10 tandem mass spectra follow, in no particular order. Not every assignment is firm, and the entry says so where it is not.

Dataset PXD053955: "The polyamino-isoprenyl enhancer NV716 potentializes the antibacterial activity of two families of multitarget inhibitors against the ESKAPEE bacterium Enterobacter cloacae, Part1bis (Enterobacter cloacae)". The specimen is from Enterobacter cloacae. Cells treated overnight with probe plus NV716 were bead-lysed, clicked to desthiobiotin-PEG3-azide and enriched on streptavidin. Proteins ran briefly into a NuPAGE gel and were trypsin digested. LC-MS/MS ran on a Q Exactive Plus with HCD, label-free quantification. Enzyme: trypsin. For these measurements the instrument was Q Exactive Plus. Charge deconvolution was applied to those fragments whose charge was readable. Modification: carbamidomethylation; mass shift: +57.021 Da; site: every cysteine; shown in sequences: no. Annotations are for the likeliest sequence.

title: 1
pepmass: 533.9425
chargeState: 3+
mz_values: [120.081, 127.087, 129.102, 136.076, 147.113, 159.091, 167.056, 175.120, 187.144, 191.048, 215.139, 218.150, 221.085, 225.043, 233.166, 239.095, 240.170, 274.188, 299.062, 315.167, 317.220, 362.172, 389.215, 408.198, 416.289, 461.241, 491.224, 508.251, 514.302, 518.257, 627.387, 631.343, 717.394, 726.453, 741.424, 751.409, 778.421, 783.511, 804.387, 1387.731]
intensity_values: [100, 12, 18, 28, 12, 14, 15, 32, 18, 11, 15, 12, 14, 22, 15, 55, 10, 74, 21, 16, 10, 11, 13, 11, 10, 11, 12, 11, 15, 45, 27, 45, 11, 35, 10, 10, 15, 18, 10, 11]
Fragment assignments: y1 +K = 147.11; y2 +A = 218.15; y3 +V = 317.22; y4 +V = 416.29; b4 = 508.25; y1-H2O = 129.10; b4-NH3 = 491.22; F immonium = 120.08
Leading candidate: QHELPSMDFVVVAK - 0.90
Theoretical neutral mass: 1598.8127 Da; Bond coverage: 5 of 13; Stretches of unproven order: Q1-L4, P5-V10

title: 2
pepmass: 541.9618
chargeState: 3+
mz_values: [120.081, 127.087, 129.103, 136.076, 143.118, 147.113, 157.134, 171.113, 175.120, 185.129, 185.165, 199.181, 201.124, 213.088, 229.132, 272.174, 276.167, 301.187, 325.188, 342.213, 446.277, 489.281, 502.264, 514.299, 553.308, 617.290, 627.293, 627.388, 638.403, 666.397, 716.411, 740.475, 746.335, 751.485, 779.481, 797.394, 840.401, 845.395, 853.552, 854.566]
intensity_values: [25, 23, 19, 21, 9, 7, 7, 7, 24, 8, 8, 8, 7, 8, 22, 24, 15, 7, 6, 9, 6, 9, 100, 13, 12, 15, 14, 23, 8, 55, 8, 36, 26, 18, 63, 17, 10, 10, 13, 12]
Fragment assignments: y1 +R = 175.12; y2 +T = 276.17; y4 +PE = 502.26; y5 +D = 617.29; y6 +E = 746.34; y7 +V = 845.40; b5 = 553.31; b6 +L = 666.40; b7 +L = 779.48; b6-NH3^2 = 325.19; a6 = 638.40; a7 = 751.49; internal-DP = 213.09
Leading candidate: DARPLLLVEDPETR - 0.99
Theoretical neutral mass: 1622.8628 Da; Bond coverage: 8 of 13; Stretches of unproven order: D1-L5, P11-E12

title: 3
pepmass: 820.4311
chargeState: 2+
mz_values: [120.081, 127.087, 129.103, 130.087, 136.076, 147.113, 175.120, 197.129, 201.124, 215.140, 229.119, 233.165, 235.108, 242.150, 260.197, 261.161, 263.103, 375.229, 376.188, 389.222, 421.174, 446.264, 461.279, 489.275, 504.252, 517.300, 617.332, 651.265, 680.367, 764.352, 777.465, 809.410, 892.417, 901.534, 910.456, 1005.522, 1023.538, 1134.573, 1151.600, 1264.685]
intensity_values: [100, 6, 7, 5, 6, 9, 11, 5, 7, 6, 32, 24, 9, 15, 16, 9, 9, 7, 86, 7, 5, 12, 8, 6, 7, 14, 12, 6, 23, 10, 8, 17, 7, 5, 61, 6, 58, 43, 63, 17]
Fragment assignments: y1 +K = 147.11; y2 +I = 260.20; y3 +D = 375.23; y4 +A = 446.26; y5 +A = 517.30; y6 +Y = 680.37; y7 +E = 809.41; y8 +T = 910.46; y9 +L = 1023.54; y10 +Q = 1151.60; y11 +I = 1264.69; b2 +ID = 229.12; b3 +F = 376.19; b4 +I = 489.28; b5 +Q = 617.33; y1-H2O = 129.10; y1-NH3 = 130.09; y9-H2O = 1005.52; y10-NH3 = 1134.57; a2 = 201.12; a4 = 461.28; internal-LT-H2O = 197.13; internal-LT = 215.14; internal-FI-CO = 233.17; internal-YA = 235.11; internal-IQ = 242.15; internal-FI = 261.16; internal-DF = 263.10; internal-FIQ = 389.22; internal-YAAD = 421.17; F immonium = 120.08; Y immonium = 136.08
Leading candidate: IDFIQLTEYAADIK - 0.50; alternatively LDFIQLTEYAADIK - 0.50

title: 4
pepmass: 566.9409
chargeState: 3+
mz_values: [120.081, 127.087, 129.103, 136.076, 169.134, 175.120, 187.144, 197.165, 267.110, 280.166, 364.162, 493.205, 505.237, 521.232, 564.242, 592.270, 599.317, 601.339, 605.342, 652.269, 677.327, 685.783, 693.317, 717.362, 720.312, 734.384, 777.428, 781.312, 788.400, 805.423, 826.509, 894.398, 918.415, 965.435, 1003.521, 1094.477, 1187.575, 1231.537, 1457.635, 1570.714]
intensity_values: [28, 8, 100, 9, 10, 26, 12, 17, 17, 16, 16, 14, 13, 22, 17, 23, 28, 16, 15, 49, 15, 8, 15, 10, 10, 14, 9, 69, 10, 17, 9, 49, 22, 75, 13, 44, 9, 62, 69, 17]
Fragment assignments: y1 +R = 175.12; y3 +CW = 521.23; y4 +M = 652.27; y5 +E = 781.31; y6 +L = 894.40; y7 +A = 965.44; y8 +E = 1094.48; y9 +H = 1231.54; y11 +PE = 1457.64; y12 +L = 1570.71; b5 = 605.34; b6 +E = 734.38; b7 +A = 805.42; y11-H2O^2 = 720.31; b6-NH3 = 717.36; b7-NH3 = 788.40; a7 = 777.43; internal-EH = 267.11; internal-PEH = 364.16; internal-PEHE = 493.21; internal-PEHEA = 564.24; internal-PEHEAL = 677.33
Leading candidate: KLPEHEALEMCWR - 0.99
Theoretical neutral mass: 1697.8018 Da; Bond coverage: 10 of 12; Stretches of unproven order: P3-E4, C11-W12

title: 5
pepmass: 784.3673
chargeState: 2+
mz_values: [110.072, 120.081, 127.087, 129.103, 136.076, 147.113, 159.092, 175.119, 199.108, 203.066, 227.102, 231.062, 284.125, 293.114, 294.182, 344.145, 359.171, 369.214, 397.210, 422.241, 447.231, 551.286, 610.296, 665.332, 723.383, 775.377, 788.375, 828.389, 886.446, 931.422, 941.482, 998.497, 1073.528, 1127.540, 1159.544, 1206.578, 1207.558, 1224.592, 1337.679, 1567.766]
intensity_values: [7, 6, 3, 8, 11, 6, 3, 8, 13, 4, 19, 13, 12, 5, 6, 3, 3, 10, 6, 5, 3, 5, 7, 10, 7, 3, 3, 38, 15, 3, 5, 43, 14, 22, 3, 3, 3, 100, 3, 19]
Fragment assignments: y1 +K = 147.11; y2 +F = 294.18; y3 +Q = 422.24; y4 +E = 551.29; y5 +N = 665.33; y6 +Y = 828.39; y7 +I = 941.48; y8 +G = 998.50; y9 +E = 1127.54; y10 +P = 1224.59; y11 +L = 1337.68; b2 +DD = 231.06; b3 +L = 344.15; y1-H2O = 129.10; y10-H2O = 1206.58; y10-NH3 = 1207.56; a2 = 203.07; internal-PE-CO = 199.11; internal-PE = 227.10; internal-PEG = 284.13; internal-LPEG = 397.21; F immonium = 120.08; Y immonium = 136.08
Leading candidate: DDLPEGIYNEQFK - 0.99
Theoretical neutral mass: 1566.7202 Da; Bond coverage: 11 of 12; Stretches of unproven order: none

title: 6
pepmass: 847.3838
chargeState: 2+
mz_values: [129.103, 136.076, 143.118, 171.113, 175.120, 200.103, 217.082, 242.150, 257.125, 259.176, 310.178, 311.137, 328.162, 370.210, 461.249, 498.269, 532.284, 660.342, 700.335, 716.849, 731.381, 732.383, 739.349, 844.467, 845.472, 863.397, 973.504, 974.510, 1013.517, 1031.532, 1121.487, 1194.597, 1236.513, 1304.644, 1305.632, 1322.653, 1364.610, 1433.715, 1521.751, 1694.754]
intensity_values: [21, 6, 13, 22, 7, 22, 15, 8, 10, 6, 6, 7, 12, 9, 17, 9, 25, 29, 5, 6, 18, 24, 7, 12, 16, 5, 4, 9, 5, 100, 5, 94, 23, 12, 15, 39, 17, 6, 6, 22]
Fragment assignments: y2 +YK = 310.18; y5 +NEF = 700.34; y6 +Y = 863.40; y8 +EE = 1121.49; y9 +D = 1236.51; y10 +K = 1364.61; y11^2 +I = 739.35; b2 +SE = 217.08; y1-H2O = 129.10; Y immonium = 136.08
Leading candidate: SEIKDEEYNEFYK - 0.90
Theoretical neutral mass: 1692.7519 Da; Bond coverage: 7 of 12; Stretches of unproven order: S1-E2, N9-F11, Y12-K13

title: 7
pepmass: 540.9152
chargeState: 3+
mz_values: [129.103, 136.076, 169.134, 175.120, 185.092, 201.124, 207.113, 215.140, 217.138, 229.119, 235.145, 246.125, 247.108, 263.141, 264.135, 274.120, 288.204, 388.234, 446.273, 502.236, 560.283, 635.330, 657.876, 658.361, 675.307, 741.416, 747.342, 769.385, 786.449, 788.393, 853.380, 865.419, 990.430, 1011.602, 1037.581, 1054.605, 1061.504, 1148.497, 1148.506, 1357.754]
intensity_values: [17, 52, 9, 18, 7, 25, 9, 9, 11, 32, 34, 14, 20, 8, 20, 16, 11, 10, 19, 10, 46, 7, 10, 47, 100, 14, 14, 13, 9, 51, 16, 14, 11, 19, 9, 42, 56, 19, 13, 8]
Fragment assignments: y7 = 747.34; y9 +NE = 990.43; y11 +SA = 1148.50; b2 +VE = 229.12; b5 +IMS = 560.28; y1-H2O = 129.10; a2 = 201.12; Y immonium = 136.08
Leading candidate: VEIMSANEGEHGGYK - 0.90
Theoretical neutral mass: 1619.7250 Da; Bond coverage: 5 of 14; Stretches of unproven order: V1-E2, I3-M4, N7-E8, G9-K15

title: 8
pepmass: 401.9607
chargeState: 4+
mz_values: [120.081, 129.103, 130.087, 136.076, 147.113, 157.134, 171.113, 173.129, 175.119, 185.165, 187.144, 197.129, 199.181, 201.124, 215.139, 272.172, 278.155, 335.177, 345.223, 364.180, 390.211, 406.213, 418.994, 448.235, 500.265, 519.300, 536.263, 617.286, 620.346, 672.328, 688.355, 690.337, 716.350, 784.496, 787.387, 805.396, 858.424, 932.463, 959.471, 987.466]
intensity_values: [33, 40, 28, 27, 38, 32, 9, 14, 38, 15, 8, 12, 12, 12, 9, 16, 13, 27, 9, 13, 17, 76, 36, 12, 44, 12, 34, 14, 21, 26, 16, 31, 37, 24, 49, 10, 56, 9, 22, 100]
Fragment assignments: y1 +K = 147.11; y2 +M = 278.16; y3 +G = 335.18; y4 +A = 406.21; y5 +I = 519.30; b6 = 617.29; b7 +V = 716.35; b8 +A = 787.39; b9 +A = 858.42; b10 +E = 987.47; y1-NH3 = 130.09; a2 = 129.10; a7 = 688.36; a10 = 959.47; internal-VA = 171.11
Leading candidate: GVHEGHVAAEVIAGMK - 0.99
Theoretical neutral mass: 1603.8141 Da; Bond coverage: 10 of 15; Stretches of unproven order: G1-H6

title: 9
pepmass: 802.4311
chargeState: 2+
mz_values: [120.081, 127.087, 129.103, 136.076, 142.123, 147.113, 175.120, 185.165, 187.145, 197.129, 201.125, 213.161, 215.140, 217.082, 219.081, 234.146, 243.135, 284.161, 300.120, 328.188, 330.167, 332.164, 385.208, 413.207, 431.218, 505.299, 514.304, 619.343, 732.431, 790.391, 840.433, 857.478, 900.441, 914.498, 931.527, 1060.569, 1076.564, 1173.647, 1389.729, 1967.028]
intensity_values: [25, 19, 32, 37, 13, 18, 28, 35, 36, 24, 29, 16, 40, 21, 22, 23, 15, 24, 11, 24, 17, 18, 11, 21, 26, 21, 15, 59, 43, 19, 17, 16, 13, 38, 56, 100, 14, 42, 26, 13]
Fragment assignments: y1 +K = 147.11; y2 +S = 234.15; y5 +GTL = 505.30; y6 +N = 619.34; y7 +I = 732.43; y9 +QA = 931.53; y10 +E = 1060.57; y11 +L = 1173.65; y13 +SE = 1389.73; b2 +LT = 215.14; b4 +SE = 431.22; y1-H2O = 129.10; y9-NH3 = 914.50; b2-H2O = 197.13; b3-H2O = 284.16; b4-H2O = 413.21; a2 = 187.15; internal-LS = 201.13; internal-SE = 217.08; internal-EL = 243.14; internal-SEL = 330.17
Leading candidate: LTSELEQAINGTLSK - 0.99
Theoretical neutral mass: 1602.8465 Da; Bond coverage: 9 of 14; Stretches of unproven order: L1-T2, S3-E4, Q7-A8, G11-L13

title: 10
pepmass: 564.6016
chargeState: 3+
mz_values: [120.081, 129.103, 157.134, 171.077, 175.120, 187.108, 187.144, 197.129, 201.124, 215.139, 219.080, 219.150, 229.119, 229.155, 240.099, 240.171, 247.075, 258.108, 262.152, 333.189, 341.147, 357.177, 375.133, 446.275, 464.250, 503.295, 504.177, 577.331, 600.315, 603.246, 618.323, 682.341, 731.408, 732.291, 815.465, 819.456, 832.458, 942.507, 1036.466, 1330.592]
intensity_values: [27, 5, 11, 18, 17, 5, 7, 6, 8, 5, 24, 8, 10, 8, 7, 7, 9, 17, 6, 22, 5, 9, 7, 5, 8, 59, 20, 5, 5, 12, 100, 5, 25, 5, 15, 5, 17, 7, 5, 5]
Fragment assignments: y1 +R = 175.12; y2 +S = 262.15; y3 +A = 333.19; y4 +L = 446.28; y5 +G = 503.30; y6 +D = 618.32; y7 +L = 731.41; y8 +T = 832.46; b2 +DM = 247.08; b3 +Q = 375.13; b4 +E = 504.18; b5 +V = 603.25; b6 +E = 732.29; y6-H2O = 600.32; y9-H2O = 942.51; a2 = 219.08; internal-TL-CO = 187.14; internal-TL-H2O = 197.13; internal-EV-CO = 201.12; internal-TL = 215.14; internal-EV = 229.12; internal-QE-H2O = 240.10; internal-QE = 258.11; internal-QEV = 357.18
Leading candidate: DMQEVEQTLDGLASR - 0.99
Theoretical neutral mass: 1690.7832 Da; Bond coverage: 13 of 14; Stretches of unproven order: D1-M2